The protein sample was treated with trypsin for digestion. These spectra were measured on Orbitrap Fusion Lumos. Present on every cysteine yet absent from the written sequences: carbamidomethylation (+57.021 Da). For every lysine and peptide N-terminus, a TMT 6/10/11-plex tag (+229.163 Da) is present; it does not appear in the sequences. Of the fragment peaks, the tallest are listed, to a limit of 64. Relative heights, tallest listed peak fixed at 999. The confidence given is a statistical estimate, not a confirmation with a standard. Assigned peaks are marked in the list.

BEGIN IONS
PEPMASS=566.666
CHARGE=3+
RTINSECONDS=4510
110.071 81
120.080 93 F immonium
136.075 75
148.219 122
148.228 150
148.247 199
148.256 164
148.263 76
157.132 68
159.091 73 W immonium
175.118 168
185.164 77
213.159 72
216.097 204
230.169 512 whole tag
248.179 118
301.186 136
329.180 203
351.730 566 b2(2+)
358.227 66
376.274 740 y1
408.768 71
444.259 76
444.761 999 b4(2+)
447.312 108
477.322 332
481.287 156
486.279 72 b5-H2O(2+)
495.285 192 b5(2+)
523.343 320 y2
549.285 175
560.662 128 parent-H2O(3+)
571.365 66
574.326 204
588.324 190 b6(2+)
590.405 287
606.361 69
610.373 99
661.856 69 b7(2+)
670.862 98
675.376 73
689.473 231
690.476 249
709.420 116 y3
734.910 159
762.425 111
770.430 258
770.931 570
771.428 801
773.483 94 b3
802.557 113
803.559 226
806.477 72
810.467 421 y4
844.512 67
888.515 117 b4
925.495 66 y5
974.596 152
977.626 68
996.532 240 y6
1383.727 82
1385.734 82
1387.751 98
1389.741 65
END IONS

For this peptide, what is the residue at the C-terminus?
That is lysine (K).

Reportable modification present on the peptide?
No modification to report.

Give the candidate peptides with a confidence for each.
1) KDADTWFK	firm, 99%

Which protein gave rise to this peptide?
Protein S100 (S100A8, A0ABI7WQM1), residues 84 to 91.